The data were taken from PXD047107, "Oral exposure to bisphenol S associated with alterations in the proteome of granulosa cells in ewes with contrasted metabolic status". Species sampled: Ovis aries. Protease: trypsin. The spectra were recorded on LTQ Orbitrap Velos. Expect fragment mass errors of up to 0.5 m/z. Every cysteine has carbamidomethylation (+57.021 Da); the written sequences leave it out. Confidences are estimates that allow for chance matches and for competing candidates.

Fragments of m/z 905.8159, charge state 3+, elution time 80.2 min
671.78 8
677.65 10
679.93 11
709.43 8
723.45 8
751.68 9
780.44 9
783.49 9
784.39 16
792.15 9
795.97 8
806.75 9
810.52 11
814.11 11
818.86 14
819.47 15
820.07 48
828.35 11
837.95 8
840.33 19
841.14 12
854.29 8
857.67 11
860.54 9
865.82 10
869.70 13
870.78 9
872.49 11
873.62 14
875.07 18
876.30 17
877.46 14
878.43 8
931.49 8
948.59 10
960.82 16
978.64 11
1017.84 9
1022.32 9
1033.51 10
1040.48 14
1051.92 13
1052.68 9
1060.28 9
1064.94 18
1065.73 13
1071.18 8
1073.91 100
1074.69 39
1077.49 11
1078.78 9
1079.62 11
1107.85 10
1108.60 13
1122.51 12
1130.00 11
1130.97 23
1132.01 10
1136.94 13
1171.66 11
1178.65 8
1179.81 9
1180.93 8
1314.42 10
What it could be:
  GSDPVNPEKLLVITVATAETEGYRR [fairly confident]
Modified residues: none
Calculated mass: 2714.4239 Da
Bonds covered: 4 of 24
Protein match: Procollagen-lysine,2-oxoglutarate 5-dioxygenase 3 (PLOD3, A0AC11CMN8)
Residues: 43-67
Protein's organism: Ovis aries
Residues whose order the peaks leave open: G1-V5, P7-E8, K9-L11, V12-R25
Peak annotations: 783.49 -> y14++ | 960.82 -> y17++ | 1073.91 -> y19++ | 1130.97 -> y20++